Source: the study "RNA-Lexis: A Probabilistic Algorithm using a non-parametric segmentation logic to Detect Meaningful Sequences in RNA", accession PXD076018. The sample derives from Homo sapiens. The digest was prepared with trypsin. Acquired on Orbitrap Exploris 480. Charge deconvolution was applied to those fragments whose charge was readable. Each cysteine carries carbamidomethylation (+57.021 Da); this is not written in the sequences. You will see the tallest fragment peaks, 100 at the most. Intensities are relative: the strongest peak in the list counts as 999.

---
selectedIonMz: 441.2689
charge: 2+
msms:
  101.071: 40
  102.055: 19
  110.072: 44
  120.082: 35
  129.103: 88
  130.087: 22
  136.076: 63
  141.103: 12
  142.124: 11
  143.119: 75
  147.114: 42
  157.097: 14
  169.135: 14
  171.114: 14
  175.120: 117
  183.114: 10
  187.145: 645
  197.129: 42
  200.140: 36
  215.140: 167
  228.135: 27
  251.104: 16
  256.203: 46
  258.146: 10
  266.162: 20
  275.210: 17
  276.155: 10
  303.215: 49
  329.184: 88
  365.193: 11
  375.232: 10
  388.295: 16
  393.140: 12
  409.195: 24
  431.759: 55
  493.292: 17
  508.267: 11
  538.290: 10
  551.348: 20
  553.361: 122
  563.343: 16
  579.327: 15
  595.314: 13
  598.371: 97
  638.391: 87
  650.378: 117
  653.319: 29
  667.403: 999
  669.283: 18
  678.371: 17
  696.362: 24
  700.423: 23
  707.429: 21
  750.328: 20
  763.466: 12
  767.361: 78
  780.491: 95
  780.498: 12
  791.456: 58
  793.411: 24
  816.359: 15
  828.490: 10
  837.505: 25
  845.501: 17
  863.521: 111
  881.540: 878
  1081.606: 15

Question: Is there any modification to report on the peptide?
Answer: None to report.

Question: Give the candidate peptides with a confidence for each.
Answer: TINIHKR - highly likely, 95%

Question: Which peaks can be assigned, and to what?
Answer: 110.072 = H immonium; 175.120 = y1; 187.145 = a2; 197.129 = b2-H2O; 200.140 = internal-IN-CO; 215.140 = b2; 228.135 = internal-IN; 266.162 = internal-HK; 303.215 = y2; 329.184 = b3; 365.193 = internal-NIH; 493.292 = internal-NIHK; 553.361 = y4; 579.327 = b5; 650.378 = y5-NH3; 667.403 = y5; 707.429 = b6; 763.466 = y6-NH3; 780.491 = y6; 881.540 = prec

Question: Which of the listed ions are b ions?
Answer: b2, b3, b5 and b6.

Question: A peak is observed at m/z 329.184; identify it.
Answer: The annotation at m/z 329.184 is b3, which stands for the first 3 residues (TIN), charge 1+.

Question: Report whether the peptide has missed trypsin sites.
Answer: missed=1; after K6.

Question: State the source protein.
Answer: Large ribosomal subunit protein eL31 (RPL31, P62899), residues 26 to 32; the same sequence is also encoded elsewhere (other genes: 1).